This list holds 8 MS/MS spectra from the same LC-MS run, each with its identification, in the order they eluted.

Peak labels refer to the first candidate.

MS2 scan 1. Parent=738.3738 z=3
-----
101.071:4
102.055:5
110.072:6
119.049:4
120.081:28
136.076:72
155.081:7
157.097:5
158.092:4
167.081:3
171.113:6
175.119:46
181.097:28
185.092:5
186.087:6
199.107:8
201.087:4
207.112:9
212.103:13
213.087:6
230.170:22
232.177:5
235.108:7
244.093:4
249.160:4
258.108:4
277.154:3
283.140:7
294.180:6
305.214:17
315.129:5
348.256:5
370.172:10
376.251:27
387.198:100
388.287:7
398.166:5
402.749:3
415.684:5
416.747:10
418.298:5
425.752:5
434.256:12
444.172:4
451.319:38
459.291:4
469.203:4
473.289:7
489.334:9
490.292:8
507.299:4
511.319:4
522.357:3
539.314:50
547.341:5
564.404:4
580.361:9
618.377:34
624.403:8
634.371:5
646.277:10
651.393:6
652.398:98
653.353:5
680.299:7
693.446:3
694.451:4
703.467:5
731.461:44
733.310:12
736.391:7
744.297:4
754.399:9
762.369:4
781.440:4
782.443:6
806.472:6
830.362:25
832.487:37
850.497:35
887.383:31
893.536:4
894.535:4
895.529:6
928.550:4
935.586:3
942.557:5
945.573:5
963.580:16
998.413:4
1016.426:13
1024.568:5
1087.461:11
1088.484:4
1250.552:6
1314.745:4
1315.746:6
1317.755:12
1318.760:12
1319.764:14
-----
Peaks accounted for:
| m/z | ion |
|---|---|
| 175.119 | y1+ +R |
| 387.198 | y3+ +PD |
| 646.277 | y6+ +GSD |
| 733.310 | y7+ +S |
| 830.362 | y8+ +P |
| 415.684 | y8++ |
| 887.383 | y9+ +G |
| 1016.426 | y10+ +E |
| 1087.461 | y11+ +A |
| 376.251 | b1+ +[+304.2071]-A |
| 539.314 | b2+ +Y |
| 652.398 | b3+ +L |
| 850.497 | b5+ +PT |
| 963.580 | b6+ +L |
| 158.092 | y1-NH3+ |
| 370.172 | y3-NH3+ |
| 315.129 | y6-NH3++ |
| 998.413 | y10-H2O+ |
| 832.487 | b5-H2O+ |
| 945.573 | b6-H2O+ |
| 348.256 | a1+ |
| 511.319 | a2+ |
| 624.403 | a3+ |
| 935.586 | a6+ |
| 155.081 | int(GP) |
| 157.097 | int(PS-CO) |
| 167.081 | int(PS-H2O) |
| 171.113 | int(PT-CO) |
| 181.097 | int(PT-H2O) |
| 185.092 | int(PS) |
| 199.107 | int(PT) |
| 201.087 | int(AE) |
| 207.112 | int(YA-CO) |
| 213.087 | int(DP) |
| 235.108 | int(YA) |
| 249.160 | int(YL-CO) |
| 258.108 | int(AEG) |
| 277.154 | int(YL) |
| 444.172 | int(PSGSD) |
| 102.055 | imm(E) |
| 136.076 | imm(Y) |
| 305.214 | tag ion |
Proposed peptides:
1. [+304.2071]-AYLPTLYAEGPSGSDPDR	near certain, 99%
Elemental formula: C92[13C]7H150N22[15N]2O33
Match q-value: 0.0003

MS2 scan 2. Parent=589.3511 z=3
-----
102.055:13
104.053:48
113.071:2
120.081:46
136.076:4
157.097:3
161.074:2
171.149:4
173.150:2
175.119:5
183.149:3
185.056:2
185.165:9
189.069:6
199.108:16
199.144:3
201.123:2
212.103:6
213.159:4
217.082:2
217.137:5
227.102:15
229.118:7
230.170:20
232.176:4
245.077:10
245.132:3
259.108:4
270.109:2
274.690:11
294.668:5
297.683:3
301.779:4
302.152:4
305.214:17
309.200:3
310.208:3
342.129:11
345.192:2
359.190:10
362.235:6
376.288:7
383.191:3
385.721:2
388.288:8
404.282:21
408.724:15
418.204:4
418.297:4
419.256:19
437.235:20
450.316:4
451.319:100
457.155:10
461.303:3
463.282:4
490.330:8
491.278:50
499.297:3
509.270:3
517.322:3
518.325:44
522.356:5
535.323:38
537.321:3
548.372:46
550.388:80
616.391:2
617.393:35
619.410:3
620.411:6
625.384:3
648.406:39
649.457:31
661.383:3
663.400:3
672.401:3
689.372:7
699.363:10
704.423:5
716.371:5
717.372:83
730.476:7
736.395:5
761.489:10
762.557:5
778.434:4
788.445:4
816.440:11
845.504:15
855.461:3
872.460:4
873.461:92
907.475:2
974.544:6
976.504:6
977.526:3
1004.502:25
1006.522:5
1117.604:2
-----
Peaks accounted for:
| m/z | ion |
|---|---|
| 451.319 | y1+ +K[+304.2071] |
| 550.388 | y2+ +V |
| 649.457 | y3+ +V |
| 362.235 | b1+ +[+304.2071]-G |
| 491.278 | b2+ +E |
| 717.372 | b4+ +PE |
| 816.440 | b5+ +V |
| 873.461 | b6+ +G |
| 1004.502 | b7+ +M |
| 699.363 | b4-H2O+ |
| 463.282 | a2+ |
| 788.445 | a5+ |
| 976.504 | a7+ |
| 157.097 | int(VG) |
| 161.074 | int(GM-CO) |
| 171.149 | int(VV-CO) |
| 185.165 | int(LV-CO) |
| 189.069 | int(GM) |
| 199.108 | int(EP-CO) |
| 199.144 | int(VV) |
| 201.123 | int(EV-CO) |
| 213.159 | int(LV) |
| 217.137 | int(ML-CO) |
| 227.102 | int(EP) |
| 229.118 | int(EV) |
| 245.132 | int(ML) |
| 302.152 | int(GML) |
| 383.191 | int(PEVG) |
| 102.055 | imm(E) |
| 104.053 | imm(M) |
| 305.214 | tag ion |
Proposed peptides:
1. [+304.2071]-GEPEVGMLVVK[+304.2071]	near certain, 99%
Elemental formula: C67[13C]14H138N14[15N]4O22S
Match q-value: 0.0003

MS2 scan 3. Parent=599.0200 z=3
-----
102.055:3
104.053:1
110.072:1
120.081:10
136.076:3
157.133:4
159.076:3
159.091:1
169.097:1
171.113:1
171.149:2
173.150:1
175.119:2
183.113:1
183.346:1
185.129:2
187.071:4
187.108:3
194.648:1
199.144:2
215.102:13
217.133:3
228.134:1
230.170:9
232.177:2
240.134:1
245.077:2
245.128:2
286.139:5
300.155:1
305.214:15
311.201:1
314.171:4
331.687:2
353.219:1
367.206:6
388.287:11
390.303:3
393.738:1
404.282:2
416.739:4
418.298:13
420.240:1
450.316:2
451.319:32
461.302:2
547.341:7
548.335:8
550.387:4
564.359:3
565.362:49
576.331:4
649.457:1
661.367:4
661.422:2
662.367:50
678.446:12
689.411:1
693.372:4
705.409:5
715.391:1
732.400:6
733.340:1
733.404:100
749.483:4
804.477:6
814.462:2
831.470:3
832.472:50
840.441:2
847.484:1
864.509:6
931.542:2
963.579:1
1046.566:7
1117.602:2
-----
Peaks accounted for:
| m/z | ion |
|---|---|
| 451.319 | y1+ +K[+304.2071] |
| 565.362 | y2+ +N |
| 678.446 | y3+ +L |
| 749.483 | y4+ +A |
| 864.509 | y5+ +D |
| 963.579 | y6+ +V |
| 418.298 | b1+ +[+304.2071]-I |
| 547.341 | b2+ +E |
| 662.367 | b3+ +D |
| 733.404 | b4+ +A |
| 832.472 | b5+ +V |
| 931.542 | b6+ +V |
| 1046.566 | b7+ +D |
| 1117.602 | b8+ +A |
| 548.335 | y2-NH3+ |
| 661.422 | y3-NH3+ |
| 847.484 | y5-NH3+ |
| 715.391 | b4-H2O+ |
| 814.462 | b5-H2O+ |
| 390.303 | a1+ |
| 705.409 | a4+ |
| 804.477 | a5+ |
| 157.133 | int(AL-CO) |
| 159.076 | int(DA-CO) |
| 171.113 | int(AV) |
| 171.149 | int(VV-CO) |
| 185.129 | int(AL) |
| 187.071 | int(DA) |
| 187.108 | int(VD-CO) |
| 199.144 | int(VV) |
| 215.102 | int(VD) |
| 228.134 | int(LN) |
| 245.077 | int(ED) |
| 286.139 | int(DAV) |
| 300.155 | int(DAL) |
| 314.171 | int(VVD) |
| 102.055 | imm(E) |
| 305.214 | tag ion |
Proposed peptides:
1. [+304.2071]-IEDAVVDALNK[+304.2071]	near certain, 99%
Elemental formula: C67[13C]14H137N15[15N]4O25
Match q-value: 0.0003

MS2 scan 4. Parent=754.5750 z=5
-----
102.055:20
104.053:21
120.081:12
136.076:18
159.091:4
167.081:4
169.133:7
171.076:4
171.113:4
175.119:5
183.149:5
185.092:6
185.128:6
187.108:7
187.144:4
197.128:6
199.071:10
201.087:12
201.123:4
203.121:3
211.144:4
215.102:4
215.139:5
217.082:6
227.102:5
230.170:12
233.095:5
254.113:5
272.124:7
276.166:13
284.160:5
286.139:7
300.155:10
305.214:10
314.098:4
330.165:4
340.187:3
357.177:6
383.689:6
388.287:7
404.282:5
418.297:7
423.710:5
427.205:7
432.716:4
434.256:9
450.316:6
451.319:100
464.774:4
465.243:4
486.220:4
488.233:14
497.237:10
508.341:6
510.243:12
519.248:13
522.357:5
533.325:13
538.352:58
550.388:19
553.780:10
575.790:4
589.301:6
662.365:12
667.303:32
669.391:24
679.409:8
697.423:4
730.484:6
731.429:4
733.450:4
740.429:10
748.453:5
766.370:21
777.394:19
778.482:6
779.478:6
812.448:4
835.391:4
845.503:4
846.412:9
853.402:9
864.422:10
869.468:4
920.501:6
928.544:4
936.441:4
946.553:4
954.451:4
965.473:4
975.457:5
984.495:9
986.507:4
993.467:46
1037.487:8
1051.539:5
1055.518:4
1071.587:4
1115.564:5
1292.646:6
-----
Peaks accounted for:
| m/z | ion |
|---|---|
| 451.319 | y1+ +K[+304.2071] |
| 538.352 | y2+ +S |
| 669.391 | y3+ +M |
| 740.429 | y4+ +A |
| 869.468 | y5+ +E |
| 434.256 | b1+ +[+304.2071]-E |
| 533.325 | b2+ +V |
| 662.365 | b3+ +E |
| 777.394 | b4+ +D |
| 864.422 | b5+ +S |
| 993.467 | b6+ +E |
| 846.412 | b5-H2O+ |
| 975.457 | b6-H2O+ |
| 965.473 | a6+ |
| 254.113 | int(AEA-H2O) |
| 272.124 | int(AEA) |
| 286.139 | int(ADV) |
| 300.155 | int(LAD) |
| 330.165 | int(SEL) |
| 357.177 | int(ADVA) |
| 102.055 | imm(E) |
| 104.053 | imm(M) |
| 305.214 | tag ion |
Proposed peptides:
1. [+304.2071]-EVEDSELADVAAVSAGNNHEVGSMIAEAMSK[+304.2071]	very likely, 90%
Elemental formula: C145[13C]14H260N38[15N]4O58S2
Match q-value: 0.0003

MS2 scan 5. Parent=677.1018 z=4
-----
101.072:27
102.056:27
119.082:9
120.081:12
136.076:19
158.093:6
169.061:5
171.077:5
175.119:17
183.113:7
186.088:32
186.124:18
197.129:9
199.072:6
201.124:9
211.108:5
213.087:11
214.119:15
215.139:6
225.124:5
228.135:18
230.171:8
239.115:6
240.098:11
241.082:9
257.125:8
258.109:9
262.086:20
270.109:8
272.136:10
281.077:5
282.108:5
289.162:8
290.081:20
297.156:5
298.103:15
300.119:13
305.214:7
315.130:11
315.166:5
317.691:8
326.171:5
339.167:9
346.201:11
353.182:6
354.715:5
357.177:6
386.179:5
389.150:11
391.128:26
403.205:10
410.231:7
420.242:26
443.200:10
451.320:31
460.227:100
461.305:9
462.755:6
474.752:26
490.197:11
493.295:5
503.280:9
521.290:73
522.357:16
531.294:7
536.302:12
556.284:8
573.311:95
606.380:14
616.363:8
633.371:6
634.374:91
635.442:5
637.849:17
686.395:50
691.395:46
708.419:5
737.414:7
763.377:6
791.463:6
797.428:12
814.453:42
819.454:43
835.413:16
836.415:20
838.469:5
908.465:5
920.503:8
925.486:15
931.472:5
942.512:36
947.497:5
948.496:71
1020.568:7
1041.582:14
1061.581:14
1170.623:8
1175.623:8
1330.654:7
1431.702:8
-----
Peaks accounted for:
| m/z | ion |
|---|---|
| 175.119 | y1+ +R |
| 289.162 | y2+ +N |
| 403.205 | y3+ +N |
| 460.227 | y4+ +G |
| 573.311 | y5+ +L |
| 686.395 | y6+ +L |
| 814.453 | y7+ +Q |
| 942.512 | y8+ +Q |
| 1041.582 | y9+ +V |
| 1170.623 | y10+ +E |
| 1330.654 | y11+ +C[+57.0215] |
| 1431.702 | y12+ +T |
| 420.242 | b1+ +[+304.2071]-D |
| 521.290 | b2+ +T |
| 634.374 | b3+ +L |
| 691.395 | b4+ +G |
| 819.454 | b5+ +Q |
| 948.496 | b6+ +E |
| 1061.581 | b7+ +I |
| 1175.623 | b8+ +N |
| 158.093 | y1-NH3+ |
| 272.136 | y2-NH3+ |
| 386.179 | y3-NH3+ |
| 443.200 | y4-NH3+ |
| 556.284 | y5-NH3+ |
| 797.428 | y7-NH3+ |
| 925.486 | y8-NH3+ |
| 503.280 | b2-H2O+ |
| 616.363 | b3-H2O+ |
| 931.472 | b6-NH3+ |
| 493.295 | a2+ |
| 606.380 | a3+ |
| 791.463 | a5+ |
| 920.503 | a6+ |
| 183.113 | int(VT-H2O) |
| 186.088 | int(GQ) |
| 186.124 | int(NV-CO) |
| 197.129 | int(TL-H2O) |
| 201.124 | int(VT) |
| 214.119 | int(NV) |
| 215.139 | int(TL) |
| 228.135 | int(IN) |
| 240.098 | int(QE-H2O) |
| 257.125 | int(QQ) |
| 258.109 | int(QE) |
| 262.086 | int(TC[+57.0215]) |
| 290.081 | int(C[+57.0215]E) |
| 297.156 | int(NVT-H2O) |
| 315.130 | int(GQE) |
| 315.166 | int(NVT) |
| 339.167 | int(EIN-H2O) |
| 357.177 | int(EIN) |
| 389.150 | int(C[+57.0215]EV) |
| 391.128 | int(TC[+57.0215]E) |
| 490.197 | int(VTC[+57.0215]E) |
| 101.072 | imm(Q) |
| 102.056 | imm(E) |
| 305.214 | tag ion |
Proposed peptides:
1. [+304.2071]-DTLGQEINVTC[+57.0215]EVQQLLGNNR	near certain, 99%
Elemental formula: C106[13C]7H190N32[15N]2O40S
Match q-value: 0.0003

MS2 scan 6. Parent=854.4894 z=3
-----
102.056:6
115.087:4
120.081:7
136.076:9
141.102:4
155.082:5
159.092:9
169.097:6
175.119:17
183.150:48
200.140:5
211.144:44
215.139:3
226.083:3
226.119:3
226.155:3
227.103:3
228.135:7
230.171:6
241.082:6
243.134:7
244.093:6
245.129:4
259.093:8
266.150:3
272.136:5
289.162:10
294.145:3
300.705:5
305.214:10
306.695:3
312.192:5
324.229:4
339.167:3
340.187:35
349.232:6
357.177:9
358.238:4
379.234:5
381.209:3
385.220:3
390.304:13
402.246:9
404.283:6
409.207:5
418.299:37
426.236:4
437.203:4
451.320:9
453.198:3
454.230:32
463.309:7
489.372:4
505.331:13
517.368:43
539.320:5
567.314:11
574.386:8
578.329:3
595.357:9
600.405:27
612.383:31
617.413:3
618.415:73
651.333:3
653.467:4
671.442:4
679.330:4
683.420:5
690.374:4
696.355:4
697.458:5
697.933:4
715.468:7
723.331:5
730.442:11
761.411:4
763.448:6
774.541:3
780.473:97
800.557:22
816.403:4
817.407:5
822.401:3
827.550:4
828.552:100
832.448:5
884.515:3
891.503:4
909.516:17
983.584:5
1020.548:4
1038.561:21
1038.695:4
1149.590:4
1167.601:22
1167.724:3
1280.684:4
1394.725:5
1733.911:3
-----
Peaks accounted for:
| m/z | ion |
|---|---|
| 175.119 | y1+ +R |
| 289.162 | y2+ +N |
| 402.246 | y3+ +L |
| 612.383 | y5+ +PL |
| 306.695 | y5++ |
| 683.420 | y6+ +A |
| 780.473 | y7+ +P |
| 909.516 | y8+ +E |
| 1038.561 | y9+ +E |
| 1167.601 | y10+ +E |
| 1280.684 | y11+ +L |
| 1394.725 | y12+ +N |
| 1733.911 | y15+ +PLE |
| 418.299 | b1+ +[+304.2071]-L |
| 517.368 | b2+ +V |
| 618.415 | b3+ +T |
| 715.468 | b4+ +P |
| 828.552 | b5+ +I |
| 1038.695 | b7+ +PL |
| 1167.724 | b8+ +E |
| 272.136 | y2-NH3+ |
| 385.220 | y3-NH3+ |
| 595.357 | y5-NH3+ |
| 763.448 | y7-NH3+ |
| 891.503 | y8-H2O+ |
| 1020.548 | y9-H2O+ |
| 1149.590 | y10-H2O+ |
| 600.405 | b3-H2O+ |
| 697.458 | b4-H2O+ |
| 390.304 | a1+ |
| 489.372 | a2+ |
| 800.557 | a5+ |
| 141.102 | int(PA-CO) |
| 169.097 | int(PA) |
| 183.150 | int(PI-CO) |
| 200.140 | int(NL-CO) |
| 211.144 | int(PI) |
| 215.139 | int(LE-CO) |
| 226.083 | int(EN-H2O) |
| 227.103 | int(EP) |
| 228.135 | int(NL) |
| 241.082 | int(EE-H2O) |
| 243.134 | int(LE) |
| 244.093 | int(EN) |
| 259.093 | int(EE) |
| 266.150 | int(PAP) |
| 312.192 | int(TPI) |
| 324.229 | int(IPL) |
| 339.167 | int(LEN-H2O) |
| 340.187 | int(PLE) |
| 357.177 | int(LEN) |
| 379.234 | int(PAPL) |
| 454.230 | int(PLEN) |
| 567.314 | int(PLENL) |
| 696.355 | int(PLENLE) |
| 102.056 | imm(E) |
| 305.214 | tag ion |
Proposed peptides:
1. [+304.2071]-LVTPIPLENLEEEPAPLLNR	near certain, 99%
Elemental formula: C110[13C]7H194N26[15N]2O35
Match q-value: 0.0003
Probable second peptide in the scan: [+304.2071]-AAEGGAAVEEYDYLPFFYSR [z=3] - b5+ 690.374, b6+ 761.411, y6+ 816.403, b7+ 832.448

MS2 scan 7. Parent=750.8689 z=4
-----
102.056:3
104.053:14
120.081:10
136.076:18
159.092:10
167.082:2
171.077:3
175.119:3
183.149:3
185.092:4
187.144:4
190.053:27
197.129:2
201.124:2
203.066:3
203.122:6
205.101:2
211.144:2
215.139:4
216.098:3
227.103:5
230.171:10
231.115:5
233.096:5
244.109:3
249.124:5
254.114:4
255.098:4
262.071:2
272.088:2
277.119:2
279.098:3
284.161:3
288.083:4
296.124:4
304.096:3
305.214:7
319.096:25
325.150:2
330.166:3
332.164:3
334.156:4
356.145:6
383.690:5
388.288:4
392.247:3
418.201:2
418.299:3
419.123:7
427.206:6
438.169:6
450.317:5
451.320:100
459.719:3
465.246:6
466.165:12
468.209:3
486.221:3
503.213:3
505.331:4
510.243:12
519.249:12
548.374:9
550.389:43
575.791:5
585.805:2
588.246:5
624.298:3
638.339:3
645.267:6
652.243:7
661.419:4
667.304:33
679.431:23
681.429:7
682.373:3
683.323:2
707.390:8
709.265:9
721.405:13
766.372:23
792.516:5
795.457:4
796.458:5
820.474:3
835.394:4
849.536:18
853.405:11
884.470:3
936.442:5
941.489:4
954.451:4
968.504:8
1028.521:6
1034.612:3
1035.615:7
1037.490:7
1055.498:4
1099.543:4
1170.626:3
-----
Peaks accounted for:
| m/z | ion |
|---|---|
| 451.320 | y1+ +K[+304.2071] |
| 550.389 | y2+ +V |
| 681.429 | y3+ +M |
| 796.458 | y4+ +D |
| 968.504 | y6+ +GD |
| 1099.543 | y7+ +M |
| 465.246 | b1+ +[+304.2071]-C[+57.0215] |
| 667.304 | b3+ +SD |
| 766.372 | b4+ +V |
| 853.405 | b5+ +S |
| 954.451 | b6+ +T |
| 1055.498 | b7+ +T |
| 835.394 | b5-H2O+ |
| 936.442 | b6-H2O+ |
| 1037.490 | b7-H2O+ |
| 288.083 | int(GDD) |
| 304.096 | int(MGD) |
| 330.166 | int(TID) |
| 332.164 | int(TMV) |
| 419.123 | int(MGDD) |
| 104.053 | imm(M) |
| 305.214 | tag ion |
Proposed peptides:
1. [+304.2071]-C[+57.0215]SDVSTTIDSSLTMVMGDDMVK[+304.2071]	near certain, 99%
Elemental formula: C111[13C]14H212N26[15N]4O45S4
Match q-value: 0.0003

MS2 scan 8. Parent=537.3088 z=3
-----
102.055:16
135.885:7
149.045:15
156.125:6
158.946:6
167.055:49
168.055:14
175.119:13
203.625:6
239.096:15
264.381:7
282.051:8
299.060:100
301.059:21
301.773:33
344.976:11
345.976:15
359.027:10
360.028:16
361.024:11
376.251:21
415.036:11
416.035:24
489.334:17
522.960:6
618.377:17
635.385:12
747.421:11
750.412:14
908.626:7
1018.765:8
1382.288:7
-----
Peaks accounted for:
| m/z | ion |
|---|---|
| 175.119 | y1+ +R |
| 635.385 | y5+ |
| 750.412 | y6+ +D |
| 376.251 | b1+ +[+304.2071]-A |
| 489.334 | b2+ +L |
| 618.377 | b3+ +E |
| 747.421 | b4+ +E |
| 102.055 | imm(E) |
Proposed peptides:
1. [+304.2071]-ALEELDSLFLR	near certain, 99%
Elemental formula: C67[13C]7H121N15[15N]2O22
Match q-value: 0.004

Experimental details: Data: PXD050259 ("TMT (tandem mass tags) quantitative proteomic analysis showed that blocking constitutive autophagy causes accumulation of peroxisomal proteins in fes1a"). The sample derives from Arabidopsis thaliana. The sample: material: seedlings; medium: MS solid medium. Digestion enzyme: trypsin. Spectra from Q Exactive HF, fragmentation method HCD.